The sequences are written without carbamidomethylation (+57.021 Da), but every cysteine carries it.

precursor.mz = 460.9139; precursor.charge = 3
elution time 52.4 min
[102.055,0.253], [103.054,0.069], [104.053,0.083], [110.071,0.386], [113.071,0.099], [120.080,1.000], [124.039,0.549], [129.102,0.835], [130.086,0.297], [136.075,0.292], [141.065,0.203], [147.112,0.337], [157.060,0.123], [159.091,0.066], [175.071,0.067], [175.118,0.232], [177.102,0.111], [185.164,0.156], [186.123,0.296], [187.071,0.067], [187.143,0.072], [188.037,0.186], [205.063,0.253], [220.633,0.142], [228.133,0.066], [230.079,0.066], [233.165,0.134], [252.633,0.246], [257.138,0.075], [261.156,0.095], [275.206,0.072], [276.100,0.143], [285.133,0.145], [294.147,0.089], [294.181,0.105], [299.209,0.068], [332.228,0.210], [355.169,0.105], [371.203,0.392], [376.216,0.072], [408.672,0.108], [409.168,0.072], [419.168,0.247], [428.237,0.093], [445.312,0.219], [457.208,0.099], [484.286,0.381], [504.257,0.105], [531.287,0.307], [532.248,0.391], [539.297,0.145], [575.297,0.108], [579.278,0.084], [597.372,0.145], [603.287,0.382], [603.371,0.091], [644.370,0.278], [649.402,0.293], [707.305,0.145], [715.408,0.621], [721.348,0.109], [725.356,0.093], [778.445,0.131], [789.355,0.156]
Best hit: M(+15.99)RDIAEGFLGKK
Match confidence: firm, 99%
Modifications: oxidation on M1; Elemental formula: C60H101N17O18S; Share of listed intensity explained: 42%; Bond coverage: 10 of 11; Species: Mytilus edulis; Precursor neutral mass: 1379.720 Da; Residues whose order the peaks leave open: M1-R2
Marked peaks: y1 (147.112) | y2 (275.206) | y3 (332.228) | y4 (445.312) | y6 (649.402) | y7 (778.445) | y10(2+) (539.297) | b3 (419.168) | b4 (532.248) | b5 (603.287) | b7 (789.355) | y1-H2O (129.102) | y1-NH3 (130.086) | b3-CH4SO (355.169) | b7-CH4SO (725.356) | a4 (504.257) | a5 (575.297) | internal LGK (299.209) | imm. E (102.055) | imm. M (104.053) | imm. F (120.080)
Probably co-isolated: GM(+15.99)ALNLER (2+), giving y1 (175.118) | b2 (205.063) | b3 (276.100) | y4 (531.287) | y5 (644.370) | y6 (715.408)

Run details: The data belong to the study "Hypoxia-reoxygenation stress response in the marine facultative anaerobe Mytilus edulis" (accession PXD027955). This sample is of Mytilus edulis origin. Sample details: material: digestive gland mitochondria; extract: phosphoprotein enrichment; treatment: normoxic control. Protein cleavage by trypsin. Acquisition instrument: Q Exactive.